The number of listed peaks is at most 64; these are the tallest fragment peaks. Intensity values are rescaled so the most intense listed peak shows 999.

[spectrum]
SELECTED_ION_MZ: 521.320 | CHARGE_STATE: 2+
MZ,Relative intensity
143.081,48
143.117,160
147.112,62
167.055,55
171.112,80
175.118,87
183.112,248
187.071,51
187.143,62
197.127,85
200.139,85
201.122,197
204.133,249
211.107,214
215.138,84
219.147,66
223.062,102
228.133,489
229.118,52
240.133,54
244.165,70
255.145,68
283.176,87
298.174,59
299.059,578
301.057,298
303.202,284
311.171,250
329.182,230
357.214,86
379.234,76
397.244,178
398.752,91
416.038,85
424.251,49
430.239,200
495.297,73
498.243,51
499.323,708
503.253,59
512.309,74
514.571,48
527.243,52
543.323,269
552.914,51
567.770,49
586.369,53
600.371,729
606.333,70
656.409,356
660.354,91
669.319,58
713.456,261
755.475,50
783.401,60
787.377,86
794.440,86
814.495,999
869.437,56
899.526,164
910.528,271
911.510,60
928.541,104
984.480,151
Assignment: LNTITPVVGK
Reliability: 99%
Could also be: none close
Theoretical neutral mass: 1040.6230 Da; Intensity explained: 55%; Source protein: Chromodomain-helicase-DNA-binding protein 8 (CHD8, Q9HCK8); Residues: 533-542; Organism: Homo sapiens; Observed mass: 1040.625 Da; Stretches of unproven order: P6-V7
Marked peaks: {"y1": 147.112, "internal TI-CO": 187.143, "internal PV": 197.127, "a2": 200.139, "y2": 204.133, "b2-NH3": 211.107, "internal TI": 215.138, "b2": 228.133, "internal TPV": 298.174, "y3": 303.202, "b3-H2O": 311.171, "b3": 329.182, "internal TPVV": 397.244, "y8-H2O++": 398.752, "b4-H2O": 424.251, "y5": 499.323, "precursor-H2O++": 512.309, "y6": 600.371, "y7": 713.456, "y8": 814.495, "y9-H2O": 910.528, "y9-NH3": 911.510, "y9": 928.541}

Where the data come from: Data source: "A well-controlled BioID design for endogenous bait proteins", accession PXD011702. The sample material stems from Homo sapiens. Sample conditions: strain: HCT116; material: cells; treatment: doxorubicin and biotin; dose: doxorubicin 1 µM; biotin 50 µM; time: 24 h; medium: McCoy's 5A with dialyzed FBS; extract: streptavidin enrichment of biotinylated proteins. Protease: trypsin. MS used: Q Exactive. Fragments with a clear isotope pattern were recalculated as singly charged ions.